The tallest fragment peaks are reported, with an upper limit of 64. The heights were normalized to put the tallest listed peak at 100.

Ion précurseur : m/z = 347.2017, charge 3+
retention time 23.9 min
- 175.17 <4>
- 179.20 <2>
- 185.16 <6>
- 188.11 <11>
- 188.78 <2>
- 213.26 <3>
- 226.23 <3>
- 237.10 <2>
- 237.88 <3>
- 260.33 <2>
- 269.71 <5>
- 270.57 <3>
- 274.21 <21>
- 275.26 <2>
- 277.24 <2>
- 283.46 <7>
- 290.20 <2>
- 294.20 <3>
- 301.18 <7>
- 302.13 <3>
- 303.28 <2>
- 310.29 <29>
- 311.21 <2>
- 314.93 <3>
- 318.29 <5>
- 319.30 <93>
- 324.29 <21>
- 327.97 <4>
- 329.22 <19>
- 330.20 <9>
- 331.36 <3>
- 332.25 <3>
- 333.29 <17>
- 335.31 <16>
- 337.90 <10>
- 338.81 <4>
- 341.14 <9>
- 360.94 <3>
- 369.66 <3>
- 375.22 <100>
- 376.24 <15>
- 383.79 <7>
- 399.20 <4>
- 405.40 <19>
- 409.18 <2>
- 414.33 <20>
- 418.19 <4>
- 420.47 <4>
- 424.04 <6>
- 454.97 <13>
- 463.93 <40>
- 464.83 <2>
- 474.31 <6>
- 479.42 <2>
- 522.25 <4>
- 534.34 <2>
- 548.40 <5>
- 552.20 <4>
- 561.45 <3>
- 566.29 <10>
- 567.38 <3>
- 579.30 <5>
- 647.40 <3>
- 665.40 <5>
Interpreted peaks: y1 175.17, y3++ 188.11, b2 213.26, y2 274.21, b6-H2O++ 324.29, b6++ 333.29, y3 375.22, y3 13C 376.24, y7-H2O++ 405.40, y7++ 414.33, y8-H2O++ 454.97, y8++ 463.93, y4 474.31, y5 561.45, b5 566.29, b5 13C 567.38, b6 665.40
Interpretation: LVHESVTVR
Reliability: 99%
Calculated monoisotopic mass: 1038.5822 Da | Bond coverage: 7 of 8 | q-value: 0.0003 | Order taken from the database: H3-E4

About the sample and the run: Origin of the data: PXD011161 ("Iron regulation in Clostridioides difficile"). The biological material was derived from Clostridioides difficile 050-P50-2011. enzyme=trypsin. Tandem mass spectra were obtained on LTQ Orbitrap Elite by means of CID fragmentation. The fragment scans are low resolution (about ±0.5 m/z).